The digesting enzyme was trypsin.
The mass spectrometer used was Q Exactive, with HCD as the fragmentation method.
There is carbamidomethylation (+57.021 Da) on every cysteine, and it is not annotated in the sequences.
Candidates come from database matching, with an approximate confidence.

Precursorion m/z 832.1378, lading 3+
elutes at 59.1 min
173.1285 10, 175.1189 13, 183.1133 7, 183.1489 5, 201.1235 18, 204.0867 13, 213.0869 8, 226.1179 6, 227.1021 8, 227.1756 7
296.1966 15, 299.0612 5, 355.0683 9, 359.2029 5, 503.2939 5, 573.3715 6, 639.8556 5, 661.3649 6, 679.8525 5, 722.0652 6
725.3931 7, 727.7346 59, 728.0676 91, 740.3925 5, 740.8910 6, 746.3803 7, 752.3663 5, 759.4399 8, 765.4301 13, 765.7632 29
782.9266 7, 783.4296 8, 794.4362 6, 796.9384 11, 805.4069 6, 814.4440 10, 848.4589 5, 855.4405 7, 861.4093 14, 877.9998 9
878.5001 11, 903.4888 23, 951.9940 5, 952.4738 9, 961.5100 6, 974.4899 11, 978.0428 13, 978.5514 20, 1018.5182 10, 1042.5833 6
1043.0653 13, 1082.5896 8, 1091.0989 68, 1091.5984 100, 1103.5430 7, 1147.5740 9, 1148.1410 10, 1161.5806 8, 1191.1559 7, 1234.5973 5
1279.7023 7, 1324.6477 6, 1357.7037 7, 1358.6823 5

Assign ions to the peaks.
1091.5984 y20++ M+1, 728.0676 y20+++ M+1, 1091.0989 y20++, 727.7346 y20+++, 765.7632 y21+++ M+1, 903.4888 y9, 978.5514 y18++ M+1, 201.1235 b2, 296.1966 b3-H2O, 978.0428 y18++, 175.1189 y1, 765.4301 y21+++, 878.5001 y16++ M+1, 173.1285 a2, 1018.5182 y10, 877.9998 y16++, 1147.5740 y11, 759.4399 y7, 1082.5896 y20-NH3++, 1357.7037 y13, 183.1133 b2-H2O, 1191.1559 y22++, 1042.5833 y19++, 573.3715 y5, 794.4362 y22+++, 961.5100 b18++

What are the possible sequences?
1. ISLPESLKRIPIEDGSGEVVLSR (confidence 99%)